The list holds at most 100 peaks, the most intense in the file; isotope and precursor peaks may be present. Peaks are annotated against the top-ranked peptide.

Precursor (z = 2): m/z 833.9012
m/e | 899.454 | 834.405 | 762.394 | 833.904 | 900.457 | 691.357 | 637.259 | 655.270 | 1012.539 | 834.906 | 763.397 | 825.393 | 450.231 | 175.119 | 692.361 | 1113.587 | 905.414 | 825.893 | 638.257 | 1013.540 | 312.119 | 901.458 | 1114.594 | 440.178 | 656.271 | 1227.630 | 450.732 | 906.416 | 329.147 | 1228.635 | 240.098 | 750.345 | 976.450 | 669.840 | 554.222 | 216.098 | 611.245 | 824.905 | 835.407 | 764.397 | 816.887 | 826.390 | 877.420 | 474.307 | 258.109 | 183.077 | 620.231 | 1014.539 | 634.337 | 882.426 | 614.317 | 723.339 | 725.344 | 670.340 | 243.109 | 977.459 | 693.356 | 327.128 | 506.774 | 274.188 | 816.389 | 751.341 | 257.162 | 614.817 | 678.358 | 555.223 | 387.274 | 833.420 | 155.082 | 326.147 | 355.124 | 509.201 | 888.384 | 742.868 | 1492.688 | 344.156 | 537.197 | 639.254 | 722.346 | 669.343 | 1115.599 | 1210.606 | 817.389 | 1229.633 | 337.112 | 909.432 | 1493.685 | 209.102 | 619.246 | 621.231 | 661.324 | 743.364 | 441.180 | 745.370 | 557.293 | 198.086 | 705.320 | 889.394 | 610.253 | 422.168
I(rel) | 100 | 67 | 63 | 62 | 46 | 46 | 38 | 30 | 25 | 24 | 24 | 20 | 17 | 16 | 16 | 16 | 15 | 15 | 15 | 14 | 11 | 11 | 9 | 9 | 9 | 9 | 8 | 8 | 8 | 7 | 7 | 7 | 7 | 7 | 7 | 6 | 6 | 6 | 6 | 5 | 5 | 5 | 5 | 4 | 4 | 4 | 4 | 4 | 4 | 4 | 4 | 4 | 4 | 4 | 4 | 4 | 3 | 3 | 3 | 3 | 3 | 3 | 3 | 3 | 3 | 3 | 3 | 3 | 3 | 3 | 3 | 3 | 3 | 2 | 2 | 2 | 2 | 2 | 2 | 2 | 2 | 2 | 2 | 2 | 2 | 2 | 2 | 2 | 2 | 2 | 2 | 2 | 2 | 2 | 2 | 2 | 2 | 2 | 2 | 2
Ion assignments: y1 = 175.119; y2 = 274.188; y3 = 387.274; y4 = 474.307; y5 = 634.337; y6 = 691.357; y7 = 762.394; y8 = 899.454; y8^2 = 450.231; y9 = 1012.539; y9^2 = 506.774; y10 = 1113.587; y10^2 = 557.293; y11 = 1227.630; y11^2 = 614.317; y13^2 = 742.868; b2 = 183.077; b3 = 312.119; b4 = 440.178; b5 = 554.222; b6 = 655.270; b8 = 905.414; b9 = 976.450; b14 = 1492.688; y2-NH3 = 257.162; y7-NH3 = 745.370; y8-NH3 = 882.426; y11-NH3 = 1210.606; y12-H2O^2 = 669.343; y12-NH3^2 = 669.840; b4-H2O = 422.168; b5-NH3 = 537.197; b6-H2O = 637.259; b7-H2O = 750.345; b8-NH3 = 888.384; a2 = 155.082; a8 = 877.420; precursor-H2O^2 = 824.905; precursor-NH3^2 = 825.393; precursor^2 = 833.904; int(NT-H2O) = 198.086; int(NT) = 216.098; int(EQ-H2O) = 240.098; int(QN) = 243.109; int(EQ) = 258.109; int(QNT-H2O) = 326.147; int(AEQ) = 329.147; int(QNT) = 344.156; b4 isotope = 441.180; y8^2 isotope = 450.732; b5 isotope = 555.223; y11^2 isotope = 614.817; b6-H2O isotope = 638.257; b6 isotope = 656.271; y12-NH3^2 isotope = 670.340; y6 isotope = 692.361; y13^2 isotope = 743.364; y7 isotope = 763.397; y7 2nd isotope = 764.397; precursor-NH3^2 isotope = 825.893; precursor-NH3^2 2nd isotope = 826.390; precursor^2 isotope = 834.405; precursor^2 2nd isotope = 834.906; precursor^2 3rd isotope = 835.407; b8-NH3 isotope = 889.394; y8 isotope = 900.457; y8 2nd isotope = 901.458; b8 isotope = 906.416; b9 isotope = 977.459; y9 isotope = 1013.540; y9 2nd isotope = 1014.539; y10 isotope = 1114.594; y10 2nd isotope = 1115.599; y11 isotope = 1228.635; y11 2nd isotope = 1229.633; b14 isotope = 1493.685
Proposed peptide: [Gln->pyro-Glu]-QAEQNTIHAGC[Carbamidomethyl]SLVR
ID confidence: 99%
Other candidates: -
PTMs: cyclisation to pyroglutamate on the N-terminus and carbamidomethylation on C11; Chemical formula: C68H111N23O24S; Monoisotopic mass: 1665.7893 Da; Precursor mass error: -0.9 ppm; Share of listed intensity explained: 93%; Backbone bonds with an ion: 13 of 14; Taxon: Gibberella zeae; Precursor neutral mass: 1665.788 Da

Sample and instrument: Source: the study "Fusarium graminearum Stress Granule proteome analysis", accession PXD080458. The analysed material came from Fusarium graminearum. Sample details: extract: stress granule-enriched fraction. Digestion of the proteins employed trypsin. Instrument | Q Exactive.